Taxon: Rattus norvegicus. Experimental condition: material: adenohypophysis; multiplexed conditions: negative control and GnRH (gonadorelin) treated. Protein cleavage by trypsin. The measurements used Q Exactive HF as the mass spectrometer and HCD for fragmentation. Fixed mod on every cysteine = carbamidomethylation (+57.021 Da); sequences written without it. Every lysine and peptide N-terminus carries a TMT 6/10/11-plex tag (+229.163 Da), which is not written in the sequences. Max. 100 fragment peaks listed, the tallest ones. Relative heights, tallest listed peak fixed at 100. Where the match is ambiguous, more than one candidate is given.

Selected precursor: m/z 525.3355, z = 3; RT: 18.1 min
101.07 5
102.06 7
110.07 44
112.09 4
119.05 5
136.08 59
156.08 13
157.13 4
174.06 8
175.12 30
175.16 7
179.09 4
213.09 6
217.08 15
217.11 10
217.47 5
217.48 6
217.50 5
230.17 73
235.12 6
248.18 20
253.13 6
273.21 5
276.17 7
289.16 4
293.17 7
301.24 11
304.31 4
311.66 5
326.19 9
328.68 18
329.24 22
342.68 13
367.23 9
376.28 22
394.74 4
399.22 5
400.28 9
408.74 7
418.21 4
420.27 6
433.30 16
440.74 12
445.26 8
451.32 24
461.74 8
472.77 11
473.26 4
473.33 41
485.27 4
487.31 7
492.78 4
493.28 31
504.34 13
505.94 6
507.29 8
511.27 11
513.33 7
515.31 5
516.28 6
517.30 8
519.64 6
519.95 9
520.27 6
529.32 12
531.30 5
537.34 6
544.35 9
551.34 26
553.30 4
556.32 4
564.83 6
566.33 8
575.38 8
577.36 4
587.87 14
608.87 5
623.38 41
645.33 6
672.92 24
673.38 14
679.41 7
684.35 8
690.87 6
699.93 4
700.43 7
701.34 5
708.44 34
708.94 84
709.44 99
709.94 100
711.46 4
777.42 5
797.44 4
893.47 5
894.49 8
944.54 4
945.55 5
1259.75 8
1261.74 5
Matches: {"VASGEAKPK": "99%"}
Modifications: only the fixed ones
Precursor error: +2.5 ppm
Intensity explained: 23%
Protein's organism: Rattus norvegicus
Peak annotations: y1 = 376.28 | y2 = 473.33 | y4++ = 451.32 | y6++ = 544.35 | y7++ = 587.87 | y8++ = 623.38 | b1 = 329.24 | b2 = 400.28 | b3 = 487.31 | b5 = 673.38 | b7++ = 551.34 | a1 = 301.24 | imm(E) = 102.06 | cleaved tag = 230.17